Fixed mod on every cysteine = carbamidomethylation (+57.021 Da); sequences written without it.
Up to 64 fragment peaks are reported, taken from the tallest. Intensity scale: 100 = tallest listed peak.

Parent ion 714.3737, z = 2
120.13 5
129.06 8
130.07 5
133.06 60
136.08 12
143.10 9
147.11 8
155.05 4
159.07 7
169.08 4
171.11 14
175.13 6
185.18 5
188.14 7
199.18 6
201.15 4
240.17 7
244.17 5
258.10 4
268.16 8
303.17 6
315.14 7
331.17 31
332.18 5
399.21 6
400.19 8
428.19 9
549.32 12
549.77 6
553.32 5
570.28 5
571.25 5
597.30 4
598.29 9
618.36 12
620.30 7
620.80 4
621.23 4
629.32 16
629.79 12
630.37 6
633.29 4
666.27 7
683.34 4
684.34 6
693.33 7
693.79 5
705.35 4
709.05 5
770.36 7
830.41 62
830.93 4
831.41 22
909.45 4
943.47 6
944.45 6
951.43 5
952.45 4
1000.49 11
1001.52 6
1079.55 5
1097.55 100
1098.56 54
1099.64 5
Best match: GLCPGLPDWTALK
Assignment confidence: secure, 99%
Precursor mass error: +3.5 ppm | Backbone bonds with an ion: 7 of 12 | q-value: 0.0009 | Measured neutral mass: 1426.733 Da
Annotated peaks:
ion	m/z
y1-H2O	129.06
a2	143.10
y1	147.11
imm W	159.07
b2	171.11
a3	303.17
b3 or y3	331.17
a4	400.19
b4	428.19
y10++	549.32
a6	570.28
b6	598.29
y5	618.36
y11++	629.32
precursor-H2O++	705.35
y7	830.41
y8	943.47
y9	1000.49
y9 13C	1001.52
y10	1097.55
y10 13C	1098.56

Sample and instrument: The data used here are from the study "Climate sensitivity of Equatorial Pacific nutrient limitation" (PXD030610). Experimental condition: organism: marine plankton community; material: filtered near-surface seawater particles. Enzymatic digestion was performed using trypsin. Instrument: Orbitrap Fusion, HCD. Fragment m/z values are accurate only to about 0.5.